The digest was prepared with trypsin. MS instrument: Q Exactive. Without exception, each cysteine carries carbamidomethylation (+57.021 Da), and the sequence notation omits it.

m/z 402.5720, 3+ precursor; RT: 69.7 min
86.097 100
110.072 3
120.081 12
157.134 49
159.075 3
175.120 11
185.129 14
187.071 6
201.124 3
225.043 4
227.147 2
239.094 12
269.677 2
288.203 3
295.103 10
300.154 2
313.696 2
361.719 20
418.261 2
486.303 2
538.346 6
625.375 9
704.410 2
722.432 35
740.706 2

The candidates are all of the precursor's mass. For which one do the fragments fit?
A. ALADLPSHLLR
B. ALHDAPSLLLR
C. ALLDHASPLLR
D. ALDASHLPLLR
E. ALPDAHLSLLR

Candidate A.

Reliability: 99%
What each peak is: 86.097 (immonium L/I); 110.072 (immonium H); 157.134 (a2); 159.075 (int AD-CO); 175.120 (y1); 185.129 (b2); 187.071 (int AD); 269.677 (y4++); 288.203 (y2); 300.154 (int LAD); 361.719 (y6++); 418.261 (y7++); 538.346 (y4); 625.375 (y5); 722.432 (y6)